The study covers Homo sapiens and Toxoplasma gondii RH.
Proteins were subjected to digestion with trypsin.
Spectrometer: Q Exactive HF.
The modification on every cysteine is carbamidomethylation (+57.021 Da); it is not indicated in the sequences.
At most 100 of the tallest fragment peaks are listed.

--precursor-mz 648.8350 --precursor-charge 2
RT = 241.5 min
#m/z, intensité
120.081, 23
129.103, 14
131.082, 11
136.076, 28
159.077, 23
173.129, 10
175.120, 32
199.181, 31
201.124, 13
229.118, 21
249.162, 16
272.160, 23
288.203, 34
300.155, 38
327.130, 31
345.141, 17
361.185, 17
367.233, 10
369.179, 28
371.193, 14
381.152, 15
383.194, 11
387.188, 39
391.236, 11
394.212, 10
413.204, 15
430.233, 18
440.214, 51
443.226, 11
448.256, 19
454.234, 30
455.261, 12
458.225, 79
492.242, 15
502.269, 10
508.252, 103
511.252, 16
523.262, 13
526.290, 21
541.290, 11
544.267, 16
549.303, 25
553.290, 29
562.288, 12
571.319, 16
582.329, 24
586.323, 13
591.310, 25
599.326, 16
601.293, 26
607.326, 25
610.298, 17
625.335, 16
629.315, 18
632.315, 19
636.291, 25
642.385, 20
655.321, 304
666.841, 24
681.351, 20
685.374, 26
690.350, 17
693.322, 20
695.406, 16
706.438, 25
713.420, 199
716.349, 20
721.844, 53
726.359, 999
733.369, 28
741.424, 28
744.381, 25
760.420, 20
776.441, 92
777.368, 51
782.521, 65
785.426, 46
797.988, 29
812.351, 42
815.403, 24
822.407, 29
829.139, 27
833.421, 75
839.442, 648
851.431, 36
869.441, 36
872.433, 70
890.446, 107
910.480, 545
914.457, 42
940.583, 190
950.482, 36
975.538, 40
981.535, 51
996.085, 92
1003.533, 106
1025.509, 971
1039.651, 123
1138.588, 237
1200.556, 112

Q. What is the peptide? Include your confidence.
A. SALDAIAFFADR, confident, 99%

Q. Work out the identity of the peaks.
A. 175.120 = y1; 361.185 = y3; 508.252 = y4; 655.321 = y5; 726.359 = y6; 839.442 = y7; 910.480 = y8; 1025.509 = y9; 1138.588 = y10; 159.077 = b2; 272.160 = b3; 387.188 = b4; 458.225 = b5; 369.179 = b4-H2O; 440.214 = b5-H2O; 131.082 = a2; 430.233 = a5; 201.124 = LD-CO internal; 229.118 = LD internal; 300.155 = ALD internal; 371.193 = ALDA internal; 120.081 = immonium F